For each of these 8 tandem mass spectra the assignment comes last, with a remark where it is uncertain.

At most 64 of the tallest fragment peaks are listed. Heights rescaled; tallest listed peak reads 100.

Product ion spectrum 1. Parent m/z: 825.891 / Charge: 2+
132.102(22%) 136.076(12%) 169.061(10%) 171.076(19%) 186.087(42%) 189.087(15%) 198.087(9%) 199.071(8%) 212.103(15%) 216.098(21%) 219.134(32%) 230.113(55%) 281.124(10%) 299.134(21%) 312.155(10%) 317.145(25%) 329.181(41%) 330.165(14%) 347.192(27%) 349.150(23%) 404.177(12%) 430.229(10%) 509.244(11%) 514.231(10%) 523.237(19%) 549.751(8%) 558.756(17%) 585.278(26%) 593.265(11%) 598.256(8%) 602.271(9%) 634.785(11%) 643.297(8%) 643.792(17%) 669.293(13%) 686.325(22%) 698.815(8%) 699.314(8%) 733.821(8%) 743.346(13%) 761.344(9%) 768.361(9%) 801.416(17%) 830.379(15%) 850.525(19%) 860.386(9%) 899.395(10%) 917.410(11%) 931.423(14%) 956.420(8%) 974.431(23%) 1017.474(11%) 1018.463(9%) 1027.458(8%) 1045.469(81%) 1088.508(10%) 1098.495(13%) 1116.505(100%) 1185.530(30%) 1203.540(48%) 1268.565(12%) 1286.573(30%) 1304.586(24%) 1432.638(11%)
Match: GQYVHTGSSGAASTQSL
Est. probability: 98%
Source protein: Fructose-bisphosphate aldolase B (ALDOB, P05062); Protein positions: 341-357
Assigned peaks:
132.102(22%) [y1] 136.076(12%) [Imm-Y] 169.061(10%) [b2-NH3] 171.076(19%) [internal ST-H2O] 186.087(42%) [b2] 189.087(15%) [internal ST] 198.087(9%) [internal QS-H2O] 199.071(8%) [?] 212.103(15%) [internal TQ-H2O] 216.098(21%) [internal QS] 219.134(32%) [y2] 230.113(55%) [internal TQ] 281.124(10%) [?] 299.134(21%) [internal STQ-H2O] 312.155(10%) [?] 317.145(25%) [internal STQ] 329.181(41%) [y3-H2O] 330.165(14%) [y3-NH3] 347.192(27%) [y3] 349.150(23%) [b3] 404.177(12%) [internal STQS] 430.229(10%) [y4-H2O] 509.244(11%) [?] 514.231(10%) [b11-H2O++] 523.237(19%) [b11++] 549.751(8%) [b12-H2O++] 558.756(17%) [b12++] 585.278(26%) [b5] 593.265(11%) [b13-H2O++] 598.256(8%) [?] 602.271(9%) [b13++] 634.785(11%) [?] 643.297(8%) [y14-NH3++] 643.792(17%) [b14-H2O++] 669.293(13%) [b6-NH3] 686.325(22%) [b6] 698.815(8%) [?] 699.314(8%) [?] 733.821(8%) [?] 743.346(13%) [b7] 761.344(9%) [?] 768.361(9%) [?] 801.416(17%) [?] 830.379(15%) [b8] 850.525(19%) [?] 860.386(9%) [?] 899.395(10%) [b9-H2O] 917.410(11%) [b9] 931.423(14%) [?] 956.420(8%) [b10-H2O] 974.431(23%) [b10] 1017.474(11%) [a11] 1018.463(9%) [?] 1027.458(8%) [b11-H2O] 1045.469(81%) [b11] 1088.508(10%) [a12] 1098.495(13%) [b12-H2O] 1116.505(100%) [b12] 1185.530(30%) [b13-H2O] 1203.540(48%) [b13] 1268.565(12%) [?] 1286.573(30%) [b14-H2O] 1304.586(24%) [b14] 1432.638(11%) [b15]

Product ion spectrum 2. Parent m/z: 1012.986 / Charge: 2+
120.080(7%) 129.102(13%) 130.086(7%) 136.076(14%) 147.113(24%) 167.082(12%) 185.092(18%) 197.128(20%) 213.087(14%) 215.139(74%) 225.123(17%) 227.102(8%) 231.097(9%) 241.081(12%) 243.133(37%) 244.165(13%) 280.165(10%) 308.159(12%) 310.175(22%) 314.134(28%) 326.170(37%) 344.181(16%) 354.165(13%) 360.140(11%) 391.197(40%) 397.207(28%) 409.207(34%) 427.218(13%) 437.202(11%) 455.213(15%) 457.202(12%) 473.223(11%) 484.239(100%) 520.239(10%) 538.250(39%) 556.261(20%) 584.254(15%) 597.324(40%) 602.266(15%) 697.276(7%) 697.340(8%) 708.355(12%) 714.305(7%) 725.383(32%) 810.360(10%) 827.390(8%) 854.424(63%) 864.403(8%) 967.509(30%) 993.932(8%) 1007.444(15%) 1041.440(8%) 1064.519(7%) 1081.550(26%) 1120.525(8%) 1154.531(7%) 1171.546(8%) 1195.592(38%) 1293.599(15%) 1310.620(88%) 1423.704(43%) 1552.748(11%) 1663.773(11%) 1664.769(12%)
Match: ELTT[Formyl]EIDNNIEQISSYK
Est. probability: 90%
Source protein: Keratin, type I cytoskeletal 10 (KRT10, P13645); Protein positions: 346-362
Assigned peaks:
120.080(7%) [?] 129.102(13%) [y1-H2O] 130.086(7%) [y1-NH3] 136.076(14%) [Imm-Y] 147.113(24%) [y1] 167.082(12%) [?] 185.092(18%) [?] 197.128(20%) [?] 213.087(14%) [internal TT[Formyl]-H2O] 215.139(74%) [a2] 225.123(17%) [b2-H2O] 227.102(8%) [?] 231.097(9%) [internal TT[Formyl]] 241.081(12%) [?] 243.133(37%) [b2] 244.165(13%) [?] 280.165(10%) [?] 308.159(12%) [?] 310.175(22%) [y2] 314.134(28%) [?] 326.170(37%) [b3-H2O] 344.181(16%) [b3] 354.165(13%) [?] 360.140(11%) [internal TT[Formyl]E] 391.197(40%) [?] 397.207(28%) [y3] 409.207(34%) [?] 427.218(13%) [?] 437.202(11%) [?] 455.213(15%) [b4-H2O] 457.202(12%) [internal IDNN] 473.223(11%) [b4] 484.239(100%) [y4] 520.239(10%) [?] 538.250(39%) [?] 556.261(20%) [?] 584.254(15%) [b5-H2O] 597.324(40%) [y5] 602.266(15%) [b5] 697.276(7%) [?] 697.340(8%) [b6-H2O] 708.355(12%) [y6-NH3] 714.305(7%) [?] 725.383(32%) [y6] 810.360(10%) [?] 827.390(8%) [?] 854.424(63%) [y7] 864.403(8%) [?] 967.509(30%) [y8] 993.932(8%) [?] 1007.444(15%) [?] 1041.440(8%) [b9-NH3] 1064.519(7%) [y9-NH3] 1081.550(26%) [y9] 1120.525(8%) [?] 1154.531(7%) [?] 1171.546(8%) [b10] 1195.592(38%) [y10] 1293.599(15%) [y11-NH3] 1310.620(88%) [y11] 1423.704(43%) [y12] 1552.748(11%) [y13] 1663.773(11%) [y14-H2O] 1664.769(12%) [y14-NH3]

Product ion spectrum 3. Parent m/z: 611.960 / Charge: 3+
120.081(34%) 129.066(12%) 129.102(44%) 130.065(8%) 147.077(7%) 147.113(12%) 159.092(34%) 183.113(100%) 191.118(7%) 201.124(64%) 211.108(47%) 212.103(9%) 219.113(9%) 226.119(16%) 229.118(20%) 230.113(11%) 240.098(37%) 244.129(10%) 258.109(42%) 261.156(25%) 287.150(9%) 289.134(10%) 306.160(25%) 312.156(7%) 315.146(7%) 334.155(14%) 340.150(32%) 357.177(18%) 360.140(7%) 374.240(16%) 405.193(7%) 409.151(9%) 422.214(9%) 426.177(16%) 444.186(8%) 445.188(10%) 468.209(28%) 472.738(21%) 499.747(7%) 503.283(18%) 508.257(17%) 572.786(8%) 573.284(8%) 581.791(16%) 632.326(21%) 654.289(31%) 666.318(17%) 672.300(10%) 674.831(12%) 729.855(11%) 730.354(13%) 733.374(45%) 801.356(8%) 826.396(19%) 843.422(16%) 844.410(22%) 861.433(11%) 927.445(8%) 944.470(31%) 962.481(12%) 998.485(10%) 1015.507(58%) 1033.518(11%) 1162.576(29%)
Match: no reliable match

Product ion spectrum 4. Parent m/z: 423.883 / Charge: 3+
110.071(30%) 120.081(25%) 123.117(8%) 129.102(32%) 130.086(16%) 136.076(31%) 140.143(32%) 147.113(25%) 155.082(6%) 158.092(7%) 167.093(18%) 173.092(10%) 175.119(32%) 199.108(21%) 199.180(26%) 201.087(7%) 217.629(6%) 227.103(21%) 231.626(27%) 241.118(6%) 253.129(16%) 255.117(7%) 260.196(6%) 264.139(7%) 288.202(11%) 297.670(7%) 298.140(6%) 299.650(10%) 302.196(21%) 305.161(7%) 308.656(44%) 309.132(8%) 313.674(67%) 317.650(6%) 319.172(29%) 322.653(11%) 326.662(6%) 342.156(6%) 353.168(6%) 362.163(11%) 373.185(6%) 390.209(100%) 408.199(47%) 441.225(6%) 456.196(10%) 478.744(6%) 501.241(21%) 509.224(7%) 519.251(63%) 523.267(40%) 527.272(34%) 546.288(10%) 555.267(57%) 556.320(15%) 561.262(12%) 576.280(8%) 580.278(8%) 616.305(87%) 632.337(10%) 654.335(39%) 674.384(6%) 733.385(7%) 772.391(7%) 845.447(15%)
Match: VNH[Carbamidomethyl]FVPEAGSR
Est. probability: 50%
Not ruled out: [Carbamidomethyl]-VNHFVPEAGSR (25%)
Same sequence; the site is what is uncertain.
Assigned peaks for the leading candidate:
110.071(30%) [Imm-H] 120.081(25%) [Imm-F] 123.117(8%) [?] 129.102(32%) [?] 130.086(16%) [?] 136.076(31%) [?] 140.143(32%) [?] 147.113(25%) [?] 155.082(6%) [?] 158.092(7%) [y1-NH3] 167.093(18%) [?] 173.092(10%) [internal EA-CO] 175.119(32%) [y1] 199.108(21%) [internal PE-CO] 199.180(26%) [?] 201.087(7%) [internal EA] 217.629(6%) [?] 227.103(21%) [internal PE] 231.626(27%) [?] 241.118(6%) [?] 253.129(16%) [?] 255.117(7%) [?] 260.196(6%) [?] 264.139(7%) [?] 288.202(11%) [?] 297.670(7%) [?] 298.140(6%) [internal PEA] 299.650(10%) [y6-H2O++] 302.196(21%) [?] 305.161(7%) [?] 308.656(44%) [y6++] 309.132(8%) [internal NH[Carbamidomethyl]] 313.674(67%) [?] 317.650(6%) [?] 319.172(29%) [y3] 322.653(11%) [?] 326.662(6%) [?] 342.156(6%) [internal H[Carbamidomethyl]F] 353.168(6%) [?] 362.163(11%) [?] 373.185(6%) [y4-NH3] 390.209(100%) [y4] 408.199(47%) [b3] 441.225(6%) [internal H[Carbamidomethyl]FV] 456.196(10%) [internal NH[Carbamidomethyl]F] 478.744(6%) [?] 501.241(21%) [y5-H2O] 509.224(7%) [?] 519.251(63%) [y5] 523.267(40%) [?] 527.272(34%) [a4] 546.288(10%) [?] 555.267(57%) [b4] 556.320(15%) [?] 561.262(12%) [?] 576.280(8%) [?] 580.278(8%) [?] 616.305(87%) [y6] 632.337(10%) [?] 654.335(39%) [b5] 674.384(6%) [?] 733.385(7%) [b6-H2O] 772.391(7%) [?] 845.447(15%) [?]

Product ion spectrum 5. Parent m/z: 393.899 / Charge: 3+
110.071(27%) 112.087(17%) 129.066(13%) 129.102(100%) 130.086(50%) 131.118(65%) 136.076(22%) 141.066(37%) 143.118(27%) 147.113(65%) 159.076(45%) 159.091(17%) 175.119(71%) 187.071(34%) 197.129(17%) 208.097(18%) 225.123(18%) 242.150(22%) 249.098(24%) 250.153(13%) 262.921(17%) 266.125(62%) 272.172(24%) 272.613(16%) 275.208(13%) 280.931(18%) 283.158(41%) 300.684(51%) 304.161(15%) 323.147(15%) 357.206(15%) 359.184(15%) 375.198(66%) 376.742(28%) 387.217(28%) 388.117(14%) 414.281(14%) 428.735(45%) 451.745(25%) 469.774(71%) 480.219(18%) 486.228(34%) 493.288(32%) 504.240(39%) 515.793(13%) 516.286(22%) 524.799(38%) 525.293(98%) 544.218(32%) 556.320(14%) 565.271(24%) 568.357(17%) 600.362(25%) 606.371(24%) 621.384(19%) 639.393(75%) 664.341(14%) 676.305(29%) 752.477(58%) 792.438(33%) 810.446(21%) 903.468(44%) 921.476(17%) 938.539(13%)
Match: LQGEIAH[Carbamidomethyl]VKK
Est. probability: 70%
Not ruled out: LQGEIAHVK[Carbamidomethyl]K (5%)
Same sequence; the site is what is uncertain.
Assigned peaks for the leading candidate:
110.071(27%) [Imm-H] 112.087(17%) [?] 129.066(13%) [?] 129.102(100%) [y1-H2O] 130.086(50%) [y1-NH3] 131.118(65%) [?] 136.076(22%) [?] 141.066(37%) [?] 143.118(27%) [?] 147.113(65%) [y1] 159.076(45%) [?] 159.091(17%) [?] 175.119(71%) [?] 187.071(34%) [?] 197.129(17%) [?] 208.097(18%) [?] 225.123(18%) [b2-NH3] 242.150(22%) [b2] 249.098(24%) [?] 250.153(13%) [?] 262.921(17%) [?] 266.125(62%) [?] 272.172(24%) [?] 272.613(16%) [?] 275.208(13%) [y2] 280.931(18%) [?] 283.158(41%) [?] 300.684(51%) [?] 304.161(15%) [?] 323.147(15%) [?] 357.206(15%) [?] 359.184(15%) [?] 375.198(66%) [?] 376.742(28%) [y6++] 387.217(28%) [?] 388.117(14%) [?] 414.281(14%) [?] 428.735(45%) [?] 451.745(25%) [?] 469.774(71%) [y8++] 480.219(18%) [?] 486.228(34%) [?] 493.288(32%) [internal AH[Carbamidomethyl]VK] 504.240(39%) [?] 515.793(13%) [?] 516.286(22%) [?] 524.799(38%) [y9-H2O++] 525.293(98%) [y9-NH3++] 544.218(32%) [?] 556.320(14%) [?] 565.271(24%) [?] 568.357(17%) [y4] 600.362(25%) [?] 606.371(24%) [?] 621.384(19%) [?] 639.393(75%) [y5] 664.341(14%) [?] 676.305(29%) [?] 752.477(58%) [y6] 792.438(33%) [?] 810.446(21%) [?] 903.468(44%) [?] 921.476(17%) [?] 938.539(13%) [y8]

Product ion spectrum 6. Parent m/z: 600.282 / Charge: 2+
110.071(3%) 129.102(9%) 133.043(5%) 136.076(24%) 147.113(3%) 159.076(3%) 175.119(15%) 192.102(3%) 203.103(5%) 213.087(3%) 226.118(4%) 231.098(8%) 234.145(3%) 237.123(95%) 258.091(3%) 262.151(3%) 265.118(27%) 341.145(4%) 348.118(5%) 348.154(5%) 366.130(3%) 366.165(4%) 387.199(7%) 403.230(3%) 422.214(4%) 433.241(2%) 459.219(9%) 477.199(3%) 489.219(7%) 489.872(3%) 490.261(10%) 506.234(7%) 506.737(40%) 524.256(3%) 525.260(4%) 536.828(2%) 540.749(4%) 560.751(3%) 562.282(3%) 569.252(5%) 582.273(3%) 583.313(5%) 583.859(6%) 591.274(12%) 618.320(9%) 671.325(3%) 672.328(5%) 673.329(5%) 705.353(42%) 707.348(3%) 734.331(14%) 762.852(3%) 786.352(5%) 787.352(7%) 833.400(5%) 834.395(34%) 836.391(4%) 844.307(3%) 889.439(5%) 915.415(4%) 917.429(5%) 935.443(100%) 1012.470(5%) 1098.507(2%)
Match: TYTESQSS[Formyl]LR
Est. probability: 85%
Not ruled out: TYTESQS[Formyl]SLR (5%)
Same sequence; the site is what is uncertain.
Source protein: PDZ and LIM domain protein 2 (PDLIM2, Q96JY6); Protein positions: 110-119
Assigned peaks for the leading candidate:
110.071(3%) [?] 129.102(9%) [?] 133.043(5%) [?] 136.076(24%) [Imm-Y] 147.113(3%) [?] 159.076(3%) [?] 175.119(15%) [y1] 192.102(3%) [?] 203.103(5%) [internal TE-CO] 213.087(3%) [internal TE-H2O] 226.118(4%) [?] 231.098(8%) [internal TE] 234.145(3%) [?] 237.123(95%) [a2] 258.091(3%) [?] 262.151(3%) [?] 265.118(27%) [b2] 341.145(4%) [?] 348.118(5%) [?] 348.154(5%) [b3-H2O] 366.130(3%) [?] 366.165(4%) [b3] 387.199(7%) [?] 403.230(3%) [y3] 422.214(4%) [?] 433.241(2%) [?] 459.219(9%) [y8-H2O++] 477.199(3%) [b4-H2O] 489.219(7%) [?] 489.872(3%) [?] 490.261(10%) [y4] 506.234(7%) [?] 506.737(40%) [?] 524.256(3%) [?] 525.260(4%) [?] 536.828(2%) [?] 540.749(4%) [y9-H2O++] 560.751(3%) [?] 562.282(3%) [?] 569.252(5%) [?] 582.273(3%) [?] 583.313(5%) [?] 583.859(6%) [?] 591.274(12%) [p-H2O++] 618.320(9%) [y5] 671.325(3%) [?] 672.328(5%) [?] 673.329(5%) [?] 705.353(42%) [y6] 707.348(3%) [?] 734.331(14%) [?] 762.852(3%) [?] 786.352(5%) [?] 787.352(7%) [?] 833.400(5%) [?] 834.395(34%) [y7] 836.391(4%) [?] 844.307(3%) [?] 889.439(5%) [?] 915.415(4%) [?] 917.429(5%) [y8-H2O] 935.443(100%) [y8] 1012.470(5%) [?] 1098.507(2%) [y9]

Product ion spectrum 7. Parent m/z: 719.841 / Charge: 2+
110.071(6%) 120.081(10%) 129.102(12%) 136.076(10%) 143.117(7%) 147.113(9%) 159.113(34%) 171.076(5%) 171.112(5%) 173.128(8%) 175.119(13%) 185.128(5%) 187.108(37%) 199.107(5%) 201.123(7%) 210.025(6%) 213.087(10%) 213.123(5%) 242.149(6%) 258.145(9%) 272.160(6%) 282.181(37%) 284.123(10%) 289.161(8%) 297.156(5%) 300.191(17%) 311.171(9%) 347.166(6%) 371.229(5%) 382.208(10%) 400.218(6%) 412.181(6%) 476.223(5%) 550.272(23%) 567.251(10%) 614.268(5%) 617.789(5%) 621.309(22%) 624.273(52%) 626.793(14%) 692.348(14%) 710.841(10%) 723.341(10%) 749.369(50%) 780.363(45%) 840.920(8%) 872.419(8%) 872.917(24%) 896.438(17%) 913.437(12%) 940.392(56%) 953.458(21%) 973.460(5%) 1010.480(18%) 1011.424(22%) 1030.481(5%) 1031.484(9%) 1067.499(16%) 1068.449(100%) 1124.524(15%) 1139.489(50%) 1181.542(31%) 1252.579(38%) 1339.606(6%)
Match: VSLAGAC[Carbamidomethyl]GVGGYGS[Formyl]R
Est. probability: 85%
Source protein: Keratin, type II cytoskeletal 5 (KRT5, P13647); Protein positions: 49-63
Assigned peaks:
110.071(6%) [?] 120.081(10%) [?] 129.102(12%) [?] 136.076(10%) [Imm-Y] 143.117(7%) [?] 147.113(9%) [?] 159.113(34%) [a2] 171.076(5%) [?] 171.112(5%) [?] 173.128(8%) [internal SL-CO] 175.119(13%) [y1] 185.128(5%) [internal LA] 187.108(37%) [b2] 199.107(5%) [?] 201.123(7%) [internal SL] 210.025(6%) [?] 213.087(10%) [?] 213.123(5%) [?] 242.149(6%) [internal LAG] 258.145(9%) [?] 272.160(6%) [internal SLA] 282.181(37%) [b3-H2O] 284.123(10%) [?] 289.161(8%) [?] 297.156(5%) [?] 300.191(17%) [b3] 311.171(9%) [?] 347.166(6%) [y3] 371.229(5%) [b4] 382.208(10%) [?] 400.218(6%) [?] 412.181(6%) [?] 476.223(5%) [?] 550.272(23%) [?] 567.251(10%) [y5] 614.268(5%) [?] 617.789(5%) [y13-H2O++] 621.309(22%) [?] 624.273(52%) [y6] 626.793(14%) [y13++] 692.348(14%) [?] 710.841(10%) [p-H2O++] 723.341(10%) [y7] 749.369(50%) [?] 780.363(45%) [y8] 840.920(8%) [?] 872.419(8%) [?] 872.917(24%) [?] 896.438(17%) [?] 913.437(12%) [?] 940.392(56%) [y9] 953.458(21%) [?] 973.460(5%) [?] 1010.480(18%) [?] 1011.424(22%) [y10] 1030.481(5%) [?] 1031.484(9%) [?] 1067.499(16%) [?] 1068.449(100%) [y11] 1124.524(15%) [?] 1139.489(50%) [y12] 1181.542(31%) [?] 1252.579(38%) [y13] 1339.606(6%) [y14]

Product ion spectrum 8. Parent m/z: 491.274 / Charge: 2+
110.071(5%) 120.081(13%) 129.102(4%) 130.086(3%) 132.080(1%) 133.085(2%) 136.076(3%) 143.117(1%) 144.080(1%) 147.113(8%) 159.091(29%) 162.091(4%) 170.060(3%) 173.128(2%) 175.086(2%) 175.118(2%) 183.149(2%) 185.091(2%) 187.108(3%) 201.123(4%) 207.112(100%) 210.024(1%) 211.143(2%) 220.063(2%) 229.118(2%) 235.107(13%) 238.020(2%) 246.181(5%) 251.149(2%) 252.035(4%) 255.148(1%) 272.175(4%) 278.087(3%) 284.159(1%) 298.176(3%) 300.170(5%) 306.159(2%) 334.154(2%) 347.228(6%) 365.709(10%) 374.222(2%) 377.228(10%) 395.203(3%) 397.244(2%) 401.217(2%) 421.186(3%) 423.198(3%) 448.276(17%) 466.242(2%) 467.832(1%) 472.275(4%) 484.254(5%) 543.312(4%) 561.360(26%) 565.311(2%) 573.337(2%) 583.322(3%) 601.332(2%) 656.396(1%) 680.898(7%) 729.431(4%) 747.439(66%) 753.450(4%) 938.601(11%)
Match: SFWLTTVK
Est. probability: 99%
Source protein: Collagen alpha-4(IV) chain (COL4A4, P53420); Protein positions: 1649-1656
Assigned peaks:
110.071(5%) [?] 120.081(13%) [Imm-F] 129.102(4%) [y1-H2O] 130.086(3%) [y1-NH3] 132.080(1%) [?] 133.085(2%) [?] 136.076(3%) [?] 143.117(1%) [?] 144.080(1%) [?] 147.113(8%) [y1] 159.091(29%) [Imm-W] 162.091(4%) [?] 170.060(3%) [?] 173.128(2%) [internal TV-CO] 175.086(2%) [?] 175.118(2%) [?] 183.149(2%) [?] 185.091(2%) [?] 187.108(3%) [?] 201.123(4%) [internal TV] 207.112(100%) [a2] 210.024(1%) [?] 211.143(2%) [?] 220.063(2%) [?] 229.118(2%) [?] 235.107(13%) [b2] 238.020(2%) [?] 246.181(5%) [y2] 251.149(2%) [?] 252.035(4%) [?] 255.148(1%) [?] 272.175(4%) [y5-H2O++] 278.087(3%) [?] 284.159(1%) [?] 298.176(3%) [?] 300.170(5%) [internal WL] 306.159(2%) [internal FW-CO] 334.154(2%) [internal FW] 347.228(6%) [y3] 365.709(10%) [y6-NH3++] 374.222(2%) [y6++] 377.228(10%) [?] 395.203(3%) [?] 397.244(2%) [?] 401.217(2%) [internal WLT] 421.186(3%) [b3] 423.198(3%) [?] 448.276(17%) [y4] 466.242(2%) [?] 467.832(1%) [?] 472.275(4%) [?] 484.254(5%) [?] 543.312(4%) [?] 561.360(26%) [y5] 565.311(2%) [?] 573.337(2%) [?] 583.322(3%) [?] 601.332(2%) [?] 656.396(1%) [?] 680.898(7%) [?] 729.431(4%) [y6-H2O] 747.439(66%) [y6] 753.450(4%) [?] 938.601(11%) [?]

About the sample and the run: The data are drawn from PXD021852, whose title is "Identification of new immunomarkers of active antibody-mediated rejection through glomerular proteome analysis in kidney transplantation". The biological material was derived from Homo sapiens. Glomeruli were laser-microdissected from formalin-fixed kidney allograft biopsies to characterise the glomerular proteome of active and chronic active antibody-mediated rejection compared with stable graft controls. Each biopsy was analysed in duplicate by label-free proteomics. The peptides come from proteins digested with trypsin. Instrument: Orbitrap Fusion Lumos.